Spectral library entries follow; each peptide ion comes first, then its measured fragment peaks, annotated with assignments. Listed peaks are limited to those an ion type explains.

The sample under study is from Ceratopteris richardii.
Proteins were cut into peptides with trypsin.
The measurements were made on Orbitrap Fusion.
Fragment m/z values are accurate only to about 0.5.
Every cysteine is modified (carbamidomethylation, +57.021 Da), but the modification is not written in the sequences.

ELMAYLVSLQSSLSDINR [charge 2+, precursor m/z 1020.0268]
```
- 517.50 = 232 y4
- 604.36 = 403 y5
- 717.47 = 194 y6
- 721.34 = 217 b6
- 787.43 = 124 y7-NH3
- 804.35 = 383 y7
- 820.55 = 227 b7
- 891.41 = 591 y8
- 892.43 = 238 y8 iso1
- 907.47 = 170 b8
- 1132.62 = 160 y10
- 1148.59 = 193 b10
- 1149.71 = 133 b10 iso1
- 1219.56 = 999 y11
- 1220.59 = 503 y11 iso1
- 1235.66 = 386 b11
- 1236.59 = 181 b11 iso1
- 1318.71 = 477 y12
- 1319.84 = 266 y12 iso1
- 1417.62 = 210 b13-H2O
- 1418.66 = 127 b13-H2O iso1
- 1431.66 = 261 y13
- 1432.80 = 154 y13 iso1
```
Assignment confidence: 0.99

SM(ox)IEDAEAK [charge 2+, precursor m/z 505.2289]
```
- 218.12 = 127 y2
- 235.01 = 264 b2
- 347.97 = 165 b3
- 418.26 = 57 y4
- 496.49 = 326 precursor-H2O++
- 533.20 = 143 y5
- 662.18 = 242 y6
- 663.23 = 102 b6
- 664.12 = 39 b6 iso1
- 775.33 = 999 y7
- 776.33 = 371 y7 iso1
- 792.32 = 38 b7
```
Assignment confidence: 0.99

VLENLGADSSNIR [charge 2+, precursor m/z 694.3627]
```
- 439.10 = 60 b4-NH3
- 456.22 = 92 b4
- 489.15 = 111 y4
- 541.20 = 67 a5
- 552.18 = 190 b5-NH3
- 553.19 = 74 b5-NH3 iso1
- 569.24 = 334 b5
- 570.21 = 169 b5 iso1
- 576.14 = 261 y5
- 577.08 = 106 y5 iso1
- 588.23 = 221 y11++
- 609.13 = 68 b6-NH3
- 680.25 = 105 b7-NH3
- 685.34 = 873 precursor-H2O++
- 762.12 = 135 y7
- 812.22 = 76 b8
- 819.20 = 999 y8
- 820.25 = 469 y8 iso1
- 932.25 = 112 y9
- 1046.24 = 146 y10
- 1175.24 = 100 y11
- 1176.17 = 62 y11 iso1
- 1213.44 = 62 b12
```
Assignment confidence: 0.99

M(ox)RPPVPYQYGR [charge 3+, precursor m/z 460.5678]
```
- 299.23 = 140 b5++
- 347.71 = 35 b6++
- 392.30 = 999 y6++
- 395.24 = 35 y3
- 429.28 = 57 b7++
- 493.33 = 52 b8++
- 523.16 = 55 y4
- 524.13 = 14 y4 iso1
- 574.94 = 38 b9++
- 597.29 = 422 b5
- 598.23 = 138 b5 iso1
- 686.29 = 26 y5
- 783.36 = 189 y6
- 784.29 = 85 y6 iso1
```
Assignment confidence: 0.99